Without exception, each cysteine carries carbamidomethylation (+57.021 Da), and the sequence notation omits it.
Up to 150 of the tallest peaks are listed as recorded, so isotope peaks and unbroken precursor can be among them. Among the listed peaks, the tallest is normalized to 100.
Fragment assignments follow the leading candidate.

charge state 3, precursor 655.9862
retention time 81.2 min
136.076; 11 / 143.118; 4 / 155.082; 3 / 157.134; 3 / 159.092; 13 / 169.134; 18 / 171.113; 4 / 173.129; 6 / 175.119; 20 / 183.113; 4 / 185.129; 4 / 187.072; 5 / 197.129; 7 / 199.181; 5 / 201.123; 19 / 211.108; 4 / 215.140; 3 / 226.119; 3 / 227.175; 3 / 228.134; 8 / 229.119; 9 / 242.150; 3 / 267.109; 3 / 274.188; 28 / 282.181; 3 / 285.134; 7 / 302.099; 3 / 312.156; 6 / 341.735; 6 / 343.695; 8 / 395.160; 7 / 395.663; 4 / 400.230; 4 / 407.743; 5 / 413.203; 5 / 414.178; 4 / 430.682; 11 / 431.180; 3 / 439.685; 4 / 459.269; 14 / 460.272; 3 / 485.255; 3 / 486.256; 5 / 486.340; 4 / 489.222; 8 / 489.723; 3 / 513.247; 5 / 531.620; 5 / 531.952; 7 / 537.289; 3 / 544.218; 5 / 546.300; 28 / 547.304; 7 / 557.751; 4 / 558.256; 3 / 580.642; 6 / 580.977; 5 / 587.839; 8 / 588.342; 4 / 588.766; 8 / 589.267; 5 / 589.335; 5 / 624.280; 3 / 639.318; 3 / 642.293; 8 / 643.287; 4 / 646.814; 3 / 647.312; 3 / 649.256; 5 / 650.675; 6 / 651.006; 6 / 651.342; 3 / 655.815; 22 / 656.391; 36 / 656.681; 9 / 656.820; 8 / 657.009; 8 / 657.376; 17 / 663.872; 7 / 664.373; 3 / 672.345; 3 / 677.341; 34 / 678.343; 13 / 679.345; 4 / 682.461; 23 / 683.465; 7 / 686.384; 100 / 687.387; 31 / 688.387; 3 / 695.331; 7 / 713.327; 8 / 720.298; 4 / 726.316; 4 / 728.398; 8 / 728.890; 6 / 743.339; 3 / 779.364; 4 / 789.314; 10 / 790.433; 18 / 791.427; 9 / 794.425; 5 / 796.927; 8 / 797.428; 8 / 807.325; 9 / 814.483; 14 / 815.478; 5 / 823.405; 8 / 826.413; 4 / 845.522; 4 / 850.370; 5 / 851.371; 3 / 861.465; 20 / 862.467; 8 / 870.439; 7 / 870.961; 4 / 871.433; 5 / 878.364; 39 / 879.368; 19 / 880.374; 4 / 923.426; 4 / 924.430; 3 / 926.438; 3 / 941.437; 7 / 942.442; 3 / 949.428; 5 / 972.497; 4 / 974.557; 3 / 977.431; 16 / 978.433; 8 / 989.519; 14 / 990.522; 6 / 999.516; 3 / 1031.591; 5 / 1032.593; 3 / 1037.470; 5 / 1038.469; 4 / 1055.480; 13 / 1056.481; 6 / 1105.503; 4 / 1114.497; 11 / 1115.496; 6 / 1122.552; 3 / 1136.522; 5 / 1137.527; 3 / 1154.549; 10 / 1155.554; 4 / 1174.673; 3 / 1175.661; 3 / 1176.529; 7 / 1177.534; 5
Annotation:
| m/z | ion |
|---|---|
| 175.119 | y1 +R |
| 274.188 | y2 +V |
| 459.269 | y4 +GQ |
| 546.300 | y5 +S |
| 677.341 | y6 +M |
| 790.433 | y7 +L |
| 861.465 | y8 +A |
| 989.519 | y9 +Q |
| 649.256 | b5 |
| 720.298 | b6 +A |
| 807.325 | b7 +S |
| 878.364 | b8 +A |
| 439.685 | b8++ |
| 977.431 | b9 +V |
| 489.222 | b9++ |
| 1105.503 | b10 +Q |
| 1176.529 | b11 +A |
| 588.766 | b11++ |
| 972.497 | y9-NH3 |
| 486.256 | y9-H2O++ |
| 789.314 | b7-H2O |
| 395.160 | b7-H2O++ |
| 430.682 | b8-H2O++ |
| 850.370 | a8 |
| 302.099 | internal-DDA |
| 395.663 | b7-H2O++ 13C |
| 431.180 | b8-H2O++ 13C |
| 460.272 | y4 13C |
| 489.723 | b9++ 13C |
| 547.304 | y5 13C |
| 589.267 | b11++ 13C |
| 678.343 | y6 13C |
| 679.345 | y6 13C2 |
| 851.371 | a8 13C |
| 862.467 | y8 13C |
| 879.368 | b8 13C |
| 880.374 | b8 13C2 |
| 978.433 | b9 13C |
| 990.522 | y9 13C |
| 1177.534 | b11 13C |
Call: RFDDDASAVQALMSGQVR
Confidence in the match: almost certain, 99%
Mods: none; Calculated monoisotopic mass: 1964.9374 Da; Precursor error: -0.3 ppm; Intensity explained: 34%; Bonds covered: 12 of 17; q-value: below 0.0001; Protein: Amino acid ABC transporter substrate-binding protein, PAAT family (Pden_5081, A1BC97); Residues: 169-186; Organism: Paracoccus denitrificans; Neutral mass: 1964.937 Da
Probably mixed in: TGNHATLQIGEYPVVIVR (3+, m/z 656.36): y4 486.340, y6 682.461, b8 823.405, y7 845.522, y9 1031.591, b11 1122.552

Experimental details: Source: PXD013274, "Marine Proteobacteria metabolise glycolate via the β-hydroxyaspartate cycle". Sample source (organism): Paracoccus denitrificans PD1222. The sample: strain: PD1222; material: cells; time: mid-exponential phase; extract: SDS lysate, tryptic peptides (SP3). Proteolysis was carried out with trypsin. Acquisition instrument: Q Exactive.